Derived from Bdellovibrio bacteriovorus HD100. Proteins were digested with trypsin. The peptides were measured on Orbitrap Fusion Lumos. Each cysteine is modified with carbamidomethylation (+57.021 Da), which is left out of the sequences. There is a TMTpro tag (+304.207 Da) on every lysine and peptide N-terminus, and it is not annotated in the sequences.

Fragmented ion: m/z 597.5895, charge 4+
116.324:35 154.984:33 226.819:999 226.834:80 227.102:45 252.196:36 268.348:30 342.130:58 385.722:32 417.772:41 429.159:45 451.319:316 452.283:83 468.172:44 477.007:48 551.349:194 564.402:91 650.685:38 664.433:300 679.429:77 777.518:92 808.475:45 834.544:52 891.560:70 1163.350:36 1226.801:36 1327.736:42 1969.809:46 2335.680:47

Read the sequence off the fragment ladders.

The neutral mass calculated from the precursor m/z 597.5895 and charge 4+ is 2386.329 Da.

y ladder (C-terminus first), start = water + proton (19.018):
y1 451.319: +432.301 = K(+304.21)
y2 564.402: +113.083 = L/I
y3 679.429: +115.027 = D
y4 808.475: +129.046 = E
Gap from the last y ion to MH+: 1578.86 = a gap, not read here

Reading the b ions from the N-terminus, with a proton (1.007) as the start:
b1 452.283: +451.276 = F with the terminal +304.21
b2 551.349: +99.066 = V
b3 664.433: +113.084 = L/I
b4 777.518: +113.085 = L/I
b5 834.544: +57.026 = G
b6 891.560: +57.016 = G

b 891.560 plus y 808.475 differs from the neutral mass plus two protons by 688.31 = a gap, not read here

Reading, N- to C-terminus: FVLLGG(688.31 Da)EDLK (unresolved stretches are given as masses). Any L could be I.

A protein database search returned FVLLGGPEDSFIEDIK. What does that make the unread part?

688.31: PEDSFI, 688.307 by calculation
Calculated mass 2386.328 Da; observed 2386.329 Da.

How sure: almost certain
Fragment assignments: 451.32 y1+; 564.40 y2+; 679.43 y3+; 808.48 y4+; 452.28 b1+; 551.35 b2+; 664.43 b3+; 777.52 b4+; 834.54 b5+; 891.56 b6+; 227.10 internal PE; 342.13 internal PED; 429.16 internal PEDS